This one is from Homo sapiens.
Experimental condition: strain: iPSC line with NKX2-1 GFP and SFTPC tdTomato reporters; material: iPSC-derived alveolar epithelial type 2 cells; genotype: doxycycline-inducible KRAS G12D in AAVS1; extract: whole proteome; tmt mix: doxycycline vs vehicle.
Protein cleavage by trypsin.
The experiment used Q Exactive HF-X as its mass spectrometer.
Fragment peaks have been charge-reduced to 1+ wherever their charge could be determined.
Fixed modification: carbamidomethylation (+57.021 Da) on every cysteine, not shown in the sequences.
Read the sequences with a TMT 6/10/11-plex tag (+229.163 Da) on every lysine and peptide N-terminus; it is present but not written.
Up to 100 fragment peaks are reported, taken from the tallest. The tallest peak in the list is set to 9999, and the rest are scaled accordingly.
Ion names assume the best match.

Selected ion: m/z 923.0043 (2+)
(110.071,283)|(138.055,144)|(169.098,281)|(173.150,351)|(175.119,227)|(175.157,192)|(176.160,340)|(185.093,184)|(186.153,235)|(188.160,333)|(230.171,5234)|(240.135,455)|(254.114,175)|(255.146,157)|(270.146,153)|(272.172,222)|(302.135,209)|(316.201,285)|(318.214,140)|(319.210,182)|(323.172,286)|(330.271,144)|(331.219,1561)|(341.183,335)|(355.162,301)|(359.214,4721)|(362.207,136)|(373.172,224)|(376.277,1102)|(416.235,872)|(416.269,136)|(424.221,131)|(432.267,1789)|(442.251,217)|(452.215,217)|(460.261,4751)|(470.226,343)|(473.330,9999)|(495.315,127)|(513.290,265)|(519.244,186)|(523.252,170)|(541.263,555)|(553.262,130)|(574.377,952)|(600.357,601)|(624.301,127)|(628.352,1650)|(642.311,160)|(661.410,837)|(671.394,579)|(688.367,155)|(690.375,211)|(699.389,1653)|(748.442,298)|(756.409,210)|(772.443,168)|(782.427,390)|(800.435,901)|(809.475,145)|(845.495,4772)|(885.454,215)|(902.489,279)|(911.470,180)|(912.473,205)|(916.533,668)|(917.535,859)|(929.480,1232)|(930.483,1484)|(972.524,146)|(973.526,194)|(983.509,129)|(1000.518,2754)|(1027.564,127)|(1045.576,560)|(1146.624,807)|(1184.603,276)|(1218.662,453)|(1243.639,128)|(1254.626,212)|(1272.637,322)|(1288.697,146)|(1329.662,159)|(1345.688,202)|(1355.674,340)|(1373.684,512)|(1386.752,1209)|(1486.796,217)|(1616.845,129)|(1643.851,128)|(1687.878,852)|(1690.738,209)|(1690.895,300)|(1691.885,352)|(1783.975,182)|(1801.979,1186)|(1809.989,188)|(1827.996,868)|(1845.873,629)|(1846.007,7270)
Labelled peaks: 376.277 (y1 +K); 473.330 (y2 +P); 574.377 (y3 +T); 661.410 (y4 +S); 748.442 (y5 +S); 845.495 (y6 +P); 916.533 (y7 +A); 1045.576 (y8 +E); 1146.624 (y9 +T); 1288.697 (y11 +AA); 1486.796 (y13 +TP); 359.214 (b1 +E); 460.261 (b2 +T); 628.352 (b4 +PA); 699.389 (b5 +A); 800.435 (b6 +T); 929.480 (b7 +E); 1000.518 (b8 +A); 1184.603 (b10 +PS); 1027.564 (y8-H2O); 442.251 (b2-H2O); 782.427 (b6-H2O); 911.470 (b7-H2O); 331.219 (a1); 432.267 (a2); 600.357 (a4); 671.394 (a5); 772.443 (a6); 972.524 (a8); 169.098 (internal-PA); 185.093 (internal-PS); 240.135 (internal-PAA); 270.146 (internal-TPA); 302.135 (internal-ATE); 341.183 (internal-TPAA); 373.172 (internal-AATE); 470.226 (internal-PAATE); 541.263 (internal-PAATEA); 230.171 (tag ion); 912.473 (b7-H2O M+1)
Top hit: ETPAATEAPSSTPK (confidence 99%)
Molecular formula: C74[13C]8H135N17[15N]2O28
Precursor mass error: +0.4 ppm
Matched intensity: 66%
Backbone bonds with an ion: 13 of 13
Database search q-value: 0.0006
Protein's organism: Homo sapiens